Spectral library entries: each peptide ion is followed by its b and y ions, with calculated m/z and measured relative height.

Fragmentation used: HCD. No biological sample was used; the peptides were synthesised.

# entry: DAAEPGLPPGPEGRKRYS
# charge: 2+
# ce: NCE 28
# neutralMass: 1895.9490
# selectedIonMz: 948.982
idx;mass;Intensity;Ion
1;187.071;1;b2
2;258.108;3;b3
3;387.151;2;b4
4;541.225;2;b6
5;553.309;2;y4
6;622.331;20;y11^2
7;654.309;4;b7
8;678.873;2;y12^2
9;755.910;80;y14^2
10;766.432;8;y6
11;814.929;7;b16^2
12;820.431;4;y15^2
13;855.950;3;y16^2
14;891.468;100;y17^2
15;896.460;6;b17^2
16;1146.601;2;y10
17;1243.654;5;y11

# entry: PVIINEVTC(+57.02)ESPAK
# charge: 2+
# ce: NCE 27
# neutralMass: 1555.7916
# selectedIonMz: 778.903
idx;mass;Intensity;Ion
1;147.113;22;y1
2;197.128;100;b2
3;310.213;91;b3
4;315.203;23;y3
5;402.235;17;y4
6;423.297;21;b4
7;531.277;5;y5
8;537.340;6;b5
9;624.300;2;y11^2
10;666.382;10;b6
11;680.842;6;y12^2
12;691.308;13;y6
13;765.451;18;b7
14;792.356;32;y7
15;891.424;30;y8
16;1020.467;20;y9
17;1134.510;64;y10
18;1242.604;4;b11
19;1247.594;52;y11
20;1360.678;40;y12
21;1459.746;6;y13

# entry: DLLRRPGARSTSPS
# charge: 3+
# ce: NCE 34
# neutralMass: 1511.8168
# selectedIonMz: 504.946
idx;mass;Intensity;Ion
1;106.050;19;y1
2;203.103;100;y2
3;229.118;12;b2
4;290.135;5;y3
5;327.706;46;b5^2
6;342.202;1;b3
7;430.217;5;y9^2
8;440.262;1;b8^2
9;498.303;3;b4
10;508.268;9;y10^2
11;518.312;2;b9^2
12;586.318;2;y11^2
13;612.352;3;b11^2
14;642.860;2;y12^2
15;654.405;2;b5
16;762.374;2;y8
17;859.427;14;y9

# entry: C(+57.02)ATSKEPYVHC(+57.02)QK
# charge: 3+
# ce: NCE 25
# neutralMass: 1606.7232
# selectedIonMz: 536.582
idx;mass;Intensity;Ion
1;147.113;2;y1
2;232.075;26;b2
3;275.171;1;y2
4;286.634;13;y4^2
5;333.123;9;b3
6;336.168;8;y5^2
7;339.150;2;b6^2
8;387.676;11;b7^2
9;435.202;14;y3
10;466.226;44;y7^2
11;469.208;9;b8^2
12;518.742;10;b9^2
13;548.250;5;b5
14;572.261;35;y4
15;587.271;4;b10^2
16;594.795;9;y9^2
17;638.311;20;y10^2
18;667.287;2;b11^2
19;671.329;20;y5
20;677.292;18;b6
21;688.835;100;y11^2
22;724.354;16;y12^2
23;731.316;7;b12^2
24;834.393;5;y6
25;931.445;15;y7
26;937.408;9;b8
27;1036.477;4;b9
28;1060.488;2;y8

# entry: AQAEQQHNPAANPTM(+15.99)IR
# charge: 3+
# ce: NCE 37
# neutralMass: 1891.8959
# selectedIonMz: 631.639
idx;mass;Intensity;Ion
1;175.119;28;y1
2;200.103;100;b2
3;271.140;16;b3
4;288.203;11;y2
5;317.173;22;y5^2
6;435.238;6;y3
7;454.204;10;b8^2
8;493.758;6;y9^2
9;536.286;12;y4
10;538.249;7;b10^2
11;633.339;71;y5
12;747.368;30;y13^2
13;747.382;30;y6
14;793.359;5;b7
15;818.419;40;y7
16;847.407;6;y15^2
17;907.402;30;b8
18;986.509;65;y9
19;1100.552;13;y10

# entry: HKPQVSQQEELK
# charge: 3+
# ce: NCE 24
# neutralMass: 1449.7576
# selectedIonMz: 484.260
idx;mass;Intensity;Ion
1;147.113;27;y1
2;260.197;63;y2
3;266.161;15;b2
4;295.674;35;b5^2
5;339.190;16;b6^2
6;387.703;7;y6^2
7;389.239;6;y3
8;403.219;7;b7^2
9;431.219;10;y7^2
10;467.249;14;b8^2
11;480.753;5;y8^2
12;491.272;9;b4
13;518.282;19;y4
14;531.770;22;b9^2
15;590.341;13;b5
16;593.309;16;y10^2
17;596.291;100;b10^2
18;646.341;34;y5
19;652.833;26;b11^2
20;657.357;14;y11^2
21;677.373;4;b6
22;774.399;33;y6
23;805.432;3;b7
24;861.431;69;y7
25;960.500;9;y8

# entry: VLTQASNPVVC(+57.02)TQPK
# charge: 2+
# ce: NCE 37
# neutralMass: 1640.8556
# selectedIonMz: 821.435
idx;mass;Intensity;Ion
1;147.113;11;y1
2;213.160;58;b2
3;244.166;57;y2
4;314.207;10;b3
5;372.224;7;y3
6;464.750;4;y8^2
7;473.272;22;y4
8;513.303;6;b5
9;565.287;4;y10^2
10;633.302;51;y5
11;714.378;3;b7
12;732.371;41;y6
13;831.439;8;y7
14;928.492;100;y8
15;1042.535;18;y9
16;1129.567;26;y10
17;1200.604;19;y11

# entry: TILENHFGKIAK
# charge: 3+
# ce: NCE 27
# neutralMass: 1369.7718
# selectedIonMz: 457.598
idx;mass;Intensity;Ion
1;147.113;11;y1
2;215.139;19;b2
3;218.150;7;y2
4;331.234;1;y3
5;400.742;2;y7^2
6;457.266;26;b4
7;457.764;22;y8^2
8;516.350;4;y5
9;522.285;9;y9^2
10;571.309;3;b5
11;578.827;100;y10^2
12;635.369;7;y11^2
13;663.419;8;y6
14;800.478;3;y7
15;914.521;4;y8

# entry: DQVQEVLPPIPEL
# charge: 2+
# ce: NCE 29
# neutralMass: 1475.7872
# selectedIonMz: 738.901
idx;mass;Intensity;Ion
1;132.102;3;y1
2;244.093;12;b2
3;261.145;3;y2
4;343.161;7;b3
5;358.197;100;y3
6;471.220;4;b4
7;471.281;1;y4
8;600.262;14;b5
9;665.387;82;y6
10;699.331;25;b6
11;778.471;6;y7
12;812.415;23;b7
13;877.539;1;y8
14;909.468;2;b8
15;1006.520;4;b9
16;1119.604;10;b10
17;1134.641;1;y10

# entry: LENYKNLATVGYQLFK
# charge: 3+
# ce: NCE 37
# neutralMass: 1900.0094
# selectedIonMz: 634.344
idx;mass;Intensity;Ion
1;147.113;27;y1
2;243.134;27;b2
3;294.181;40;y2
4;357.177;22;b3
5;407.265;21;y3
6;535.324;10;y4
7;648.335;7;b5
8;698.387;22;y5
9;755.409;100;y6
10;762.378;38;b6
11;854.477;34;y7
12;875.462;22;b7
13;955.525;36;y8
14;1026.562;11;y9